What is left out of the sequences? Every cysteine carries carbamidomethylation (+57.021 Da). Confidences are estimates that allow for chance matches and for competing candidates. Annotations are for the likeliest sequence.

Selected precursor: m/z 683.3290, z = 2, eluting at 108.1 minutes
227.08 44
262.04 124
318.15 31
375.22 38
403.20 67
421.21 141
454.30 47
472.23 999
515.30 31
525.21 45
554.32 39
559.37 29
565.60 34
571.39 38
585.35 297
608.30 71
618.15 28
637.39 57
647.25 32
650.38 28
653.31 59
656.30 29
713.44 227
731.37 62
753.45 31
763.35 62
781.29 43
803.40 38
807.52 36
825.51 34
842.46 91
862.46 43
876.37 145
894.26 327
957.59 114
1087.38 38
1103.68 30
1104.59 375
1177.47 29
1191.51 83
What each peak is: 375.22 (y3+) | 472.23 (y4+) | 585.35 (y5+) | 713.44 (y6+) | 842.46 (y7+) | 957.59 (y8+) | 1104.59 (y9+) | 262.04 (b2+) | 653.31 (b5+) | 781.29 (b6+) | 894.26 (b7+) | 1191.51 (b10+) | 454.30 (y4-H2O+) | 825.51 (y7-NH3+) | 763.35 (b6-H2O+) | 876.37 (b7-H2O+)
Best candidate: TCFDEQLPTVR (prob. 0.99)
Mods: only the fixed ones
Elemental formula: C58H92N16O20S
Monoisotopic mass: 1364.6395 Da
Precursor error: +2.9 ppm
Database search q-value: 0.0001
Protein match: ATP synthase (E/31 kDa) subunit family protein (CGC20_28355, A0A3S7XB56)
Protein positions: 196-206
Taxon: Leishmania donovani
Neutral mass: 1364.643 Da

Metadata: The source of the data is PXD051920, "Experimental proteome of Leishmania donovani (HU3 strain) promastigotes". This one is from Leishmania donovani. Sample details: strain: HU3; material: promastigote cells; time: mid-logarithmic growth phase; medium: RPMI with 10% fetal bovine serum and hemin. The digesting enzyme was trypsin. Instrument for these spectra: LTQ Orbitrap Velos. Fragment m/z values are accurate only to about 0.5.